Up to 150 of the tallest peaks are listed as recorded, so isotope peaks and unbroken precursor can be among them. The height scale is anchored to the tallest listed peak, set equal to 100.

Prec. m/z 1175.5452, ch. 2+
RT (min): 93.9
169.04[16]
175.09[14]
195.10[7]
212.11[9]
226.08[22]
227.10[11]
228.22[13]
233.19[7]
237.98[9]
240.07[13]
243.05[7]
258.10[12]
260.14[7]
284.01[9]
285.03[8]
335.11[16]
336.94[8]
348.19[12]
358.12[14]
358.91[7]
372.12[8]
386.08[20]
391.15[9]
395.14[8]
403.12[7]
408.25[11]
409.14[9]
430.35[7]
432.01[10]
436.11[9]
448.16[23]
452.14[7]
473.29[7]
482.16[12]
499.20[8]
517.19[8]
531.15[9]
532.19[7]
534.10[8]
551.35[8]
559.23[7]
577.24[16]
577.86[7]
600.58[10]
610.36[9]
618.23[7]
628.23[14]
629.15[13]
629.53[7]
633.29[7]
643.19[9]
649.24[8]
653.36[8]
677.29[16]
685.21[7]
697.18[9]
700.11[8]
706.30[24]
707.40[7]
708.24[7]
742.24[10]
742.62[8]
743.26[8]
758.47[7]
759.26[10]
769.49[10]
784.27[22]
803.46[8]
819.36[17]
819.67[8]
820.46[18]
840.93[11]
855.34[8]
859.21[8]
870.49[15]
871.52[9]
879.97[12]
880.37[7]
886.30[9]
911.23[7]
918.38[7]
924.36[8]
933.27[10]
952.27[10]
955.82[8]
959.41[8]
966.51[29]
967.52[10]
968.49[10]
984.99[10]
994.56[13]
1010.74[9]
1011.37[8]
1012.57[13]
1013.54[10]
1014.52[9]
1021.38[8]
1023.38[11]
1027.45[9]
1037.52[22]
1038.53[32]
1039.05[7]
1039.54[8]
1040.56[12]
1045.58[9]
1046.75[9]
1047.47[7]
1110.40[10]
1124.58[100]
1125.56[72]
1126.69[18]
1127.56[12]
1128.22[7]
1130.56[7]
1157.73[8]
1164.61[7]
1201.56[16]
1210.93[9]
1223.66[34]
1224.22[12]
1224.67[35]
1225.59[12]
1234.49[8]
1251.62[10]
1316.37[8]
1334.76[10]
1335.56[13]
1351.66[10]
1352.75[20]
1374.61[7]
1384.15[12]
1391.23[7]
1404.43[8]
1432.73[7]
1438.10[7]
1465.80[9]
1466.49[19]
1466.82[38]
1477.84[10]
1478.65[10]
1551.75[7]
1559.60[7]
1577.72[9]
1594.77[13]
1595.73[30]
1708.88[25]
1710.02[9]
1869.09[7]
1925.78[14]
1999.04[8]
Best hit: EQPAGC(cam)LENQVSAFLEEIC(cam)R [99%]
PTMs: carbamidomethylation on C6 and carbamidomethylation on C19 | Molecular formula: C98H156N28O35S2 | Mass error: +1.2 ppm | Bond coverage: 15 of 19 | Observed mass: 2349.076 Da | Cleavage: one end was not made by the enzyme | Residues the ladder does not order: E1-Q2, P3-C6
Ions assigned: [(175.09, "y1"), (335.11, "y2"), (448.16, "y3"), (577.24, "y4"), (706.30, "y5"), (819.36, "y6"), (966.51, "y7"), (1037.52, "y8"), (1124.58, "y9"), (1223.66, "y10"), (1351.66, "y11"), (1465.80, "y12"), (1594.77, "y13"), (258.10, "b2"), (643.19, "b6"), (430.35, "y3-H2O"), (559.23, "y4-H2O"), (1577.72, "y13-NH3"), (240.07, "b2-H2O"), (408.25, "b4-H2O"), (1110.40, "b10-NH3"), (1999.04, "b18-NH3"), (707.40, "y5 isotope"), (967.52, "y7 isotope"), (1125.56, "y9 isotope")]

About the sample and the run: The digesting enzyme was trypsin. Frag. method: HCD. Fragment m/z values are accurate only to about 0.5.